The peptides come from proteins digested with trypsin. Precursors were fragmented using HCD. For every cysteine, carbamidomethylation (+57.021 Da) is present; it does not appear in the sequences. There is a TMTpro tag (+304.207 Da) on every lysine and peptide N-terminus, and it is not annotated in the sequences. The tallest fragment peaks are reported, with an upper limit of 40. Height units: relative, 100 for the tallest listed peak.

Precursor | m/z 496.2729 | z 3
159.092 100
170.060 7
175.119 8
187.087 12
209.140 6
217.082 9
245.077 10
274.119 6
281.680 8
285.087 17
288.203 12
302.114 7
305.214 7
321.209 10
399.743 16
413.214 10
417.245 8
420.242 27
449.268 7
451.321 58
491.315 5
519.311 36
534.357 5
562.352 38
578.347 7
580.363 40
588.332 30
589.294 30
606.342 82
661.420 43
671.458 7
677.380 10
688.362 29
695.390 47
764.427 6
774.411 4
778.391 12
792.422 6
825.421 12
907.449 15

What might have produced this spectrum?
DVSWDEK
Reliability: near certain

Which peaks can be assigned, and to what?
y1 (451.321) | y2 (580.363) | y3 (695.390) | b1 (420.242) | b2 (519.311) | b3 (606.342) | b4 (792.422) | b5 (907.449) | y2-H2O (562.352) | y2-H2O²⁺ (281.680) | y3-H2O (677.380) | b3-H2O (588.332) | b4-H2O (774.411) | a2 (491.315) | a3 (578.347) | a4 (764.427) | int DE-CO (217.082) | int DE (245.077) | int SW (274.119) | int WD (302.114) | imm W (159.092) | cleaved tag (305.214)

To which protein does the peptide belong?
G protein-regulated inducer of neurite outgrowth 1 (Gprin1, Q3UNH4), residues 834 to 840.

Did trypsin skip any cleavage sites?
No site was missed.

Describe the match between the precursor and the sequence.
Taking 496.2726 as the calculated m/z, the error equals +0.5 ppm.